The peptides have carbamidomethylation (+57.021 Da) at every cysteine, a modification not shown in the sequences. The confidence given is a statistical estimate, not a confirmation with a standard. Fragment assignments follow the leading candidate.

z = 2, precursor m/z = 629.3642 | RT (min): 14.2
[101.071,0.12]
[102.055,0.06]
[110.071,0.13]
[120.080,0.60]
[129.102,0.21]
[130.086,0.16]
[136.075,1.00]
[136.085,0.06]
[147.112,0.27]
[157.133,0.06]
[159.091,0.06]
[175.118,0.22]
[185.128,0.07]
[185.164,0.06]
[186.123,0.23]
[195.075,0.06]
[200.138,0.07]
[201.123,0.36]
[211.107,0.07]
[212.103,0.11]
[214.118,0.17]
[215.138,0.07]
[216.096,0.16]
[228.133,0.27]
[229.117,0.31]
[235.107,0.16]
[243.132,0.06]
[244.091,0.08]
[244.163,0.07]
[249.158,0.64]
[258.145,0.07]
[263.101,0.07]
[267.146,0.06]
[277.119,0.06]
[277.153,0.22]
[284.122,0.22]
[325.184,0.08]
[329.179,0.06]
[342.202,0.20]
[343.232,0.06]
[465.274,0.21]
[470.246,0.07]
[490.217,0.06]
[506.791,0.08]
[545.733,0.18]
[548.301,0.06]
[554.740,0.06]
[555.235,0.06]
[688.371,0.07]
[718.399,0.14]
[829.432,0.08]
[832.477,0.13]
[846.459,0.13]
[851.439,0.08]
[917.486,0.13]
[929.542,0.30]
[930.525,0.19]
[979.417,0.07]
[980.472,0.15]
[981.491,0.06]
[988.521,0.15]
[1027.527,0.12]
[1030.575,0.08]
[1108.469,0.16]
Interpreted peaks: y1 +K = 147.11, y3 +PV = 343.23, y8 = 832.48, y9 +P = 929.54, y9++ = 465.27, y10 +T = 1030.58, b2 +LN = 228.13, b3 +T = 329.18, y1-H2O = 129.10, y1-NH3 = 130.09, y10-H2O++ = 506.79, b2-NH3 = 211.11, a2 = 200.14, immonium F = 120.08
Best match: LNTPGVVFSPVK (confidence 90%)
Modified residues: none
Calculated monoisotopic mass: 1256.7129 Da
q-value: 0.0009
Order taken from the database: L1-N2, G5-S9, P10-V11

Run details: The study's record names Dictyostelium discoideum and Salmonella enterica subsp. enterica serovar Typhimurium str. 14028S. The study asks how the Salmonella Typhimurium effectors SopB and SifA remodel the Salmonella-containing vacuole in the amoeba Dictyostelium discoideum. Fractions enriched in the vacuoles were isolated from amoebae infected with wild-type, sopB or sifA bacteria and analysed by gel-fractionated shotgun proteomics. Conditions of this sample: fraction: gel slice 2. enzyme=trypsin. Spectra were recorded on Q Exactive using HCD fragmentation.